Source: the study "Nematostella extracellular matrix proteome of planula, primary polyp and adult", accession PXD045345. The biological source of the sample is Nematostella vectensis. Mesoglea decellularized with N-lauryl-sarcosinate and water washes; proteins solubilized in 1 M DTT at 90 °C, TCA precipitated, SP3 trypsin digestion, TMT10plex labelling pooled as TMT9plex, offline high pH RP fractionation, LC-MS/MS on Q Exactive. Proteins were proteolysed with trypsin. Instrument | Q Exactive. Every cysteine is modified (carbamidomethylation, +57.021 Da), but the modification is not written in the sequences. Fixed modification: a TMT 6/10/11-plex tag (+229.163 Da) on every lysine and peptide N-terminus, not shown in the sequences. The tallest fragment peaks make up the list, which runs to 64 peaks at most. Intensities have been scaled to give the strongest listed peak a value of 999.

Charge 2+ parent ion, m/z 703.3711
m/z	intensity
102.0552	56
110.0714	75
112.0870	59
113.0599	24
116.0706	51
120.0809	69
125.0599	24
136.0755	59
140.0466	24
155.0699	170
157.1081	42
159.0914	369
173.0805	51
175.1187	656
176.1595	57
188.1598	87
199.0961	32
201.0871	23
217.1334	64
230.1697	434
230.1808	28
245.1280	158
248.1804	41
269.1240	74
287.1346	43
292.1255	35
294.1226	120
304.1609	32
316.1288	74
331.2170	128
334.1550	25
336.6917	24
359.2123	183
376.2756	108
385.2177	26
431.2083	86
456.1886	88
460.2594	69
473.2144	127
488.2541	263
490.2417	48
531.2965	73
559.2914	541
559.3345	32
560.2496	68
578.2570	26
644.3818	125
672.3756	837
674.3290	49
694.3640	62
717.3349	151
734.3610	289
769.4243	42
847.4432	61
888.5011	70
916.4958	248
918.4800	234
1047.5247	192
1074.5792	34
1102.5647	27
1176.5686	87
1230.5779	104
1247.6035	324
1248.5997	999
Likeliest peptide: EEAIPFWER - 99%
Mods: only the fixed ones
Monoisotopic mass: 1404.7241 Da
Precursor mass error: +2.6 ppm
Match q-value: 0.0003
Protein match: Importin-5 (NEMVEDRAFT_v1g235624, A7SKV7)
Protein positions: 844-852
Order taken from the database: none
Fragment matches:
672.3756  b4
175.1187  y1
559.2914  b3
230.1697  tag ion
159.0914  W immonium
734.3610  y5
488.2541  b2
916.4958  b6
918.4800  y7
1047.5247  y8
359.2123  b1
245.1280  int. PF
717.3349  y5-NH3
331.2170  a1
473.2144  y3-NH3
644.3818  a4
431.2083  int. PFW
316.1288  int. WE
531.2965  a3
888.5011  a6
120.0809  F immonium
460.2594  a2
560.2496  int. PFWE
217.1334  int. PF-CO
694.3640  precursor-H2O++
847.4432  y6
112.0870  R-NH3 immonium
102.0552  E immonium
490.2417  y3
287.1346  y2-NH3
769.4243  b5
157.1081  y1-H2O
1074.5792  a7
304.1609  y2
1102.5647  b7
334.1550  int. FW
201.0871  int. EA